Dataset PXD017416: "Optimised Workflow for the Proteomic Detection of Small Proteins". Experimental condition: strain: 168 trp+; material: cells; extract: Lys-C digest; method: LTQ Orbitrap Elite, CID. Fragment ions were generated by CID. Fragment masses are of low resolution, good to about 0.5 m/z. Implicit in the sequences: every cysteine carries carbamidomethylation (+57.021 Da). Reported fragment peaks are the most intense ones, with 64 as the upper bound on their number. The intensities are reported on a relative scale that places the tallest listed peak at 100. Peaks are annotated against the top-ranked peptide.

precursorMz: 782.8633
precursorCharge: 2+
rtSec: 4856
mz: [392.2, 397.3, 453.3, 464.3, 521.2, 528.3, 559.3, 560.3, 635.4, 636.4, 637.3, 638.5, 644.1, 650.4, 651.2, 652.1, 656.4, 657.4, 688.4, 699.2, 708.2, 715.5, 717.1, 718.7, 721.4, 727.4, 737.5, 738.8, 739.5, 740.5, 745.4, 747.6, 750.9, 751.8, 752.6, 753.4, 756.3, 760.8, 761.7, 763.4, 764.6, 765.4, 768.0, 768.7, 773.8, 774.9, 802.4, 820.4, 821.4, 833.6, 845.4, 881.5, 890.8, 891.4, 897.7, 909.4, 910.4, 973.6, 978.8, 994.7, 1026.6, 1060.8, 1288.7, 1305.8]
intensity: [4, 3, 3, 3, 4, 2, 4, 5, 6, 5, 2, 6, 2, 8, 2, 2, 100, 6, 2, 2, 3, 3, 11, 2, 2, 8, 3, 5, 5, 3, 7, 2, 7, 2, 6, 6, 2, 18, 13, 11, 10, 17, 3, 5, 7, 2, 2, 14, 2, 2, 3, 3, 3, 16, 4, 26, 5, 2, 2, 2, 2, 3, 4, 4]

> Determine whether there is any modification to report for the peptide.
Yes, record oxidation on M2.

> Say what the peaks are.
b4-H2O (521.2), y5 (559.3), b5-H2O (650.4), b5-H2O isotope (651.2), y6 (656.4), y6 isotope (657.4), y7 (727.4), b6-H2O (763.4), b7-H2O (820.4), b7-H2O isotope (821.4), b8-H2O (891.4), b8 (909.4), b8 isotope (910.4), y10 (1026.6), y12 (1288.7)

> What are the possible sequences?
  EM(ox)FDELGAPPSDIK [firm, 99%]

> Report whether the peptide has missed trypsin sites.
No.

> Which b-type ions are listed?
b8.

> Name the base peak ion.
That peak, m/z 656.4, is y6: the last 6 residues (PPSDIK), charge 1+.